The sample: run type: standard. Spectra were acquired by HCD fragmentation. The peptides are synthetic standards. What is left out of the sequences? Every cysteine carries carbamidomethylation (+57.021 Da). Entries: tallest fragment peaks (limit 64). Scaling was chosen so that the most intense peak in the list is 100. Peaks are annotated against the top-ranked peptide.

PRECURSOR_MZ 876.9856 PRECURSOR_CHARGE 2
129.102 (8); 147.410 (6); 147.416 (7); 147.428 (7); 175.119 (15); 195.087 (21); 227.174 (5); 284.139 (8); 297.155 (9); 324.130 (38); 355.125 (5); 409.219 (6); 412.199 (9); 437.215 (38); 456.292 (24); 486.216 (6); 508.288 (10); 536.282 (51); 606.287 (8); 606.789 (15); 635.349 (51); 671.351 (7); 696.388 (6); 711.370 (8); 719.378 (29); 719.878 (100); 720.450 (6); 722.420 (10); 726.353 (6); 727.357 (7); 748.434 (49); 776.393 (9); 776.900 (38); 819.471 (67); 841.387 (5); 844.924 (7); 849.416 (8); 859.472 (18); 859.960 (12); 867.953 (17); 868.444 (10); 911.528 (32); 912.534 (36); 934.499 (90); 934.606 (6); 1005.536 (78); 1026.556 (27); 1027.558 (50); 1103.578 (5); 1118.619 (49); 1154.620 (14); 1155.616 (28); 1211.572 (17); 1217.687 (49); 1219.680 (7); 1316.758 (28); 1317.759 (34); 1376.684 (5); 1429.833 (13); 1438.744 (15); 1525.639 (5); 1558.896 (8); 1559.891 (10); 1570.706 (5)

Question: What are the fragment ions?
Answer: y1 = 175.119, y6 = 722.420, y8 = 934.499, y9 = 1005.536, y10 = 1118.619, y11 = 1217.687, y12 = 1316.758, y13 = 1429.833, y14 = 1558.896, b2 = 195.087, b3 = 324.130, b4 = 437.215, b5 = 536.282, b6 = 635.349, b7 = 748.434, b8 = 819.471, a4 = 409.219, a5 = 508.288, y12 iso1 = 1317.759, y14 iso1 = 1559.891

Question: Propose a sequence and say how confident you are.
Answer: GHEIVVLAPDASLYIR, 99%

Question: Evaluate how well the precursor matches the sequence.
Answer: Error in ppm: -0.2 (calculated m/z 876.9858).

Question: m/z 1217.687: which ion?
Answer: m/z 1217.687: y11, the last 11 residues (VLAPDASLYIR), charge 1+.

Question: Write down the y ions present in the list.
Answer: y1, y6, y8, y9, y10, y11, y12, y13 and y14.

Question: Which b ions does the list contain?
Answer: b2, b3, b4, b5, b6, b7 and b8.